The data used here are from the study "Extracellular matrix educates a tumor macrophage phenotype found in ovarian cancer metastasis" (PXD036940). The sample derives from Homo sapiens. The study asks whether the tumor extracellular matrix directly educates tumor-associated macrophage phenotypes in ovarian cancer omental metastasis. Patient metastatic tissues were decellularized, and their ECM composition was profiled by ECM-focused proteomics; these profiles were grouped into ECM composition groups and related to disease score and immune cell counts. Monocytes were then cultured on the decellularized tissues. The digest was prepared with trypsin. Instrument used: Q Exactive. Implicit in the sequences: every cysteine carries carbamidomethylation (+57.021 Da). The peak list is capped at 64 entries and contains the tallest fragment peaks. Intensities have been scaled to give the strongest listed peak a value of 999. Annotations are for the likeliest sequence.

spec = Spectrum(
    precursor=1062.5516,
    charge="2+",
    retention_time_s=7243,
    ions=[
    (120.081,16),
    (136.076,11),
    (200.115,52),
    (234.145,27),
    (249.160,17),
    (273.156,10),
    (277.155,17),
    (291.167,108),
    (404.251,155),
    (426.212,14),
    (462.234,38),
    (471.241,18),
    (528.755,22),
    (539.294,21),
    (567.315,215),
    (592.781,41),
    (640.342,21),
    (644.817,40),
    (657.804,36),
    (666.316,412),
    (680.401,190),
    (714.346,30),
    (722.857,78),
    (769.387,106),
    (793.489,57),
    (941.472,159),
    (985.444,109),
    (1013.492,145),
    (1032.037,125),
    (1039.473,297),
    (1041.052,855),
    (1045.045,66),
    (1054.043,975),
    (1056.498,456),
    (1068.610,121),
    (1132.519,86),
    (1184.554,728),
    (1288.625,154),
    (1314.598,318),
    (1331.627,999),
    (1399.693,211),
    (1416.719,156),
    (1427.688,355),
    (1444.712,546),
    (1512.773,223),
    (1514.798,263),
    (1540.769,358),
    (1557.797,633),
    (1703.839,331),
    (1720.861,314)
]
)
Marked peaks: none
Proposed peptide: no reliable match
Observed mass: 2123.089 Da